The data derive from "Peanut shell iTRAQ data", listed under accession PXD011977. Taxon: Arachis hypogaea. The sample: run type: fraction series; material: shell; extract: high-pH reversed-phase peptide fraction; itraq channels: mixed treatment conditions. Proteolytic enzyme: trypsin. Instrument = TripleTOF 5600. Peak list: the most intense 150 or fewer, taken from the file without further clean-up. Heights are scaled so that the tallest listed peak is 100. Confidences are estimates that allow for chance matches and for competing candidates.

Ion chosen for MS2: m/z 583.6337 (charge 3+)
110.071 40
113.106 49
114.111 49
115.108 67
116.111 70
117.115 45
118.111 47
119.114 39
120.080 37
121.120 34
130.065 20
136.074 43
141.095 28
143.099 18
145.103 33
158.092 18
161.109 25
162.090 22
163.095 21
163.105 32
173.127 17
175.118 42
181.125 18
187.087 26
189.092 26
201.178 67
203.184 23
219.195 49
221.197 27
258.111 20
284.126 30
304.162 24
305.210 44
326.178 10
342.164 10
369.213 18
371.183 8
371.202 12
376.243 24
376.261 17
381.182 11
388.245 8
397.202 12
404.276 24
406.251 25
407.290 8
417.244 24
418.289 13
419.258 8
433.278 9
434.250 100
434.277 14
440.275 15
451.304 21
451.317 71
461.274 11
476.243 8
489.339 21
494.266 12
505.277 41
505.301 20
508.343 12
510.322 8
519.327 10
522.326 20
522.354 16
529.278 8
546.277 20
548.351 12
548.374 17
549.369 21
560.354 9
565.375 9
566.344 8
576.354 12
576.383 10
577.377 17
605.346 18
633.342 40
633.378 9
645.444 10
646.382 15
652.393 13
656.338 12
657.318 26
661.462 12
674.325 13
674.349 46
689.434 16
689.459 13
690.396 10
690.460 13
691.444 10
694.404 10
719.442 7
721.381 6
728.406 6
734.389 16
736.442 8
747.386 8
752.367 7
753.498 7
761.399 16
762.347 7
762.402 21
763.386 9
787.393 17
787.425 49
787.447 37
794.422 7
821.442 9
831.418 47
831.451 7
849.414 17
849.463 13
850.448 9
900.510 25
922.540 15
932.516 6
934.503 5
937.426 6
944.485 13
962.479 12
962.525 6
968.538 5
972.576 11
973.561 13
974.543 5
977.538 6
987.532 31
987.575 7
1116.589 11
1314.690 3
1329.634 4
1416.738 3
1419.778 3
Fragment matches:
175.118 y1
304.162 y2
417.244 y3
546.277 y4
674.349 y5
787.425 y6
900.510 y7
987.532 y8
494.266 y8 2+
1116.589 y9
434.250 b1
505.301 b2
633.342 b3
762.402 b4
849.414 b5
158.092 y1-NH3
656.338 y5-H2O
657.318 y5-NH3
831.418 b5-H2O
944.485 b6-H2O
1314.690 b9-H2O
406.251 a1
605.346 a3
305.210 tag ion
113.106 reporter ion
114.111 reporter ion
115.108 reporter ion
116.111 reporter ion
117.115 reporter ion
118.111 reporter ion
119.114 reporter ion
121.120 reporter ion
Peptide call: (itraq8)-EAQESILQEIER [99%]
Modified residues: an iTRAQ 8-plex tag on the N-terminus; Chemical formula: C67[13C]7H125N20[15N]O27; Calculated mass: 1747.9259 Da; Share of listed intensity explained: 40%; Bond coverage: 11 of 11; Protein match: alpha-amylase (Ahy_B03g062616, A0A444ZUQ8); Measured neutral mass: 1747.879 Da